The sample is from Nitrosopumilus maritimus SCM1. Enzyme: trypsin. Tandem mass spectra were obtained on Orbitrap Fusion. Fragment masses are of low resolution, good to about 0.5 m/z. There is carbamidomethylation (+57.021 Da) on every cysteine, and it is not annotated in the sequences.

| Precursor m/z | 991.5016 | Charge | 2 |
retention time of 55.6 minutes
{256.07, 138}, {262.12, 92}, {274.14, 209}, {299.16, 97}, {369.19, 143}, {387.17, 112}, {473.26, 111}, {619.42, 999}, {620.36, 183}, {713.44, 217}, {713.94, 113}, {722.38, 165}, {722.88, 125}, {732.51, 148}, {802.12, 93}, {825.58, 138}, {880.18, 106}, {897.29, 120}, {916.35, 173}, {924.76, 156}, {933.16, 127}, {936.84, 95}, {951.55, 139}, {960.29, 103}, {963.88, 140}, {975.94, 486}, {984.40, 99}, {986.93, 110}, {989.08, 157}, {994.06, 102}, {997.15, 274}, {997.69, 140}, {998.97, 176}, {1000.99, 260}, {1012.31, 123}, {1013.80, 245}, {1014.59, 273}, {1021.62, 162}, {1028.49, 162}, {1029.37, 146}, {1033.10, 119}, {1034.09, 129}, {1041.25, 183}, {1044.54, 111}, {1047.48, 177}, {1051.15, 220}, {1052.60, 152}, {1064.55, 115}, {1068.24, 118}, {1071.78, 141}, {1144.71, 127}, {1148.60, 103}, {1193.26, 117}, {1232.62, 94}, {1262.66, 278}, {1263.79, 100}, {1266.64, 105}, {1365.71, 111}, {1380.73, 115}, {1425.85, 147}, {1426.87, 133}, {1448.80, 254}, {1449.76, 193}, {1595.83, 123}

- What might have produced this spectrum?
  1. DGTLFWNDTTVIPFLDK (99%)

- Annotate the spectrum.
  256.07 b3-H2O | 262.12 y2 | 274.14 b3 | 369.19 b4-H2O | 387.17 b4 | 619.42 y5 | 620.36 y5 isotope | 732.51 y6 | 1148.60 y10 | 1232.62 b11-H2O | 1262.66 y11 | 1263.79 y11 isotope | 1448.80 y12 | 1449.76 y12 isotope | 1595.83 y13